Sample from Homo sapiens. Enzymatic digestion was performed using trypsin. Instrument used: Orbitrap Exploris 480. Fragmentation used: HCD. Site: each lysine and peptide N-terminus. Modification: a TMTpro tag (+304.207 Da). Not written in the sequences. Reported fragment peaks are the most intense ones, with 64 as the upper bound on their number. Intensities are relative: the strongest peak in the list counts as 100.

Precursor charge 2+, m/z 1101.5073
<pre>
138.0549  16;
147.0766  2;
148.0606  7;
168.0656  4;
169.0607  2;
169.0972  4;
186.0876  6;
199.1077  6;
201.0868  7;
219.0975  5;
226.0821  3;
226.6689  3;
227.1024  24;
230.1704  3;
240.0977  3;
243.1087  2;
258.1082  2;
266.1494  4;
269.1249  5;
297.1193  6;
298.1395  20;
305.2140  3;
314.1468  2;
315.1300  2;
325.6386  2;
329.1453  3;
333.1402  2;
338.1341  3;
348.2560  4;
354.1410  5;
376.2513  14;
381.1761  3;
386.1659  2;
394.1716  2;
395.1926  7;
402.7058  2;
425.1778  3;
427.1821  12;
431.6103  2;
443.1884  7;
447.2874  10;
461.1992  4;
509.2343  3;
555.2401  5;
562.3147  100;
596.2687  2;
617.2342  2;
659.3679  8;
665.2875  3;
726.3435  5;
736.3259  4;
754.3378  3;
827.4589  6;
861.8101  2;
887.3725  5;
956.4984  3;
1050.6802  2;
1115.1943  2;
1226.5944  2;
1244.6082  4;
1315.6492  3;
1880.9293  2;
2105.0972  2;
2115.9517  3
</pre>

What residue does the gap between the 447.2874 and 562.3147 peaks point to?
They sit 115.0273 apart, and that matches aspartate (D) (residue mass 115.0269).

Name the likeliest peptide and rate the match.
AADPPAENSSAPEAEQGGAE
Estimated confidence: firm, 99%
Could also be: none in contention

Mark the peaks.
562.3147	b3+
227.1024	PE internal
298.1395	PAE internal
376.2513	b1+
427.1821	PEAE internal
447.2874	b2+
659.3679	b4+
201.0868	y2-H2O+
148.0606	y1+
395.1926	PPAE internal
443.1884	y5-H2O+
199.1077	PE-CO internal
186.0876	QG internal
827.4589	b6+
555.2401	PEAEQ internal
219.0975	y2+
887.3725	y9+
461.1992	y5+
348.2560	a1+
1244.6082	b10+
266.1494	PPA internal
169.0972	PA internal
956.4984	b7+
305.2140	tag ion
509.2343	PPAEN internal
1315.6492	b11+
329.1453	AEQ internal
381.1761	ADPP internal
258.1082	y3-H2O+
243.1087	QGG internal
596.2687	PPAENS internal
1226.5944	b10-H2O+
386.1659	AEQG internal
333.1402	y4+
315.1300	y4-H2O+
314.1468	QGGA internal

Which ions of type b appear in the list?
b1, b2, b3, b4, b6, b7, b10 and b11.

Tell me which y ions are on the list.
y1, y2, y4, y5 and y9.

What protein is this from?
Y-box-binding protein 1 (YBX1, P67809), residues 305 to 324.